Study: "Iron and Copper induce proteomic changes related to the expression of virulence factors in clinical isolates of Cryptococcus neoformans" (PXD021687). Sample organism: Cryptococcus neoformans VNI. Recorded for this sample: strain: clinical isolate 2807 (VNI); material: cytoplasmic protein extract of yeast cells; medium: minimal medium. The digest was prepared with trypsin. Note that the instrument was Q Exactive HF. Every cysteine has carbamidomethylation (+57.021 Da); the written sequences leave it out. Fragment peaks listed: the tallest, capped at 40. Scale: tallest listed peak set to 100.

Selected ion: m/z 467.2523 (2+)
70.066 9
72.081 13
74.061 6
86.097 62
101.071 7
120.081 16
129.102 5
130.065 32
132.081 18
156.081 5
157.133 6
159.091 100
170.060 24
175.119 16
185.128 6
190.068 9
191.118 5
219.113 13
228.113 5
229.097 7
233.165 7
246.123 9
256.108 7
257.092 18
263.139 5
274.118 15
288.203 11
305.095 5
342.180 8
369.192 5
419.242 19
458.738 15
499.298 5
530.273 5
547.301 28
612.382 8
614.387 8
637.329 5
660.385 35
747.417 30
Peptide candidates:
* WSLQMLR	99%
Calculated monoisotopic mass: 932.4902 Da
Precursor mass error: -0.2 ppm
Backbone bonds with an ion: 6 of 6
Precursor neutral mass: 932.490 Da
Interpreted peaks: 86.10 imm. L/I; 101.07 imm. Q; 159.09 imm. W; 175.12 y1; 246.12 a2; 256.11 b2-H2O; 274.12 b2; 288.20 y2; 369.19 b3-H2O; 419.24 y3; 458.74 parent-NH3 2+; 530.27 y4-NH3; 547.30 y4; 660.39 y5; 747.42 y6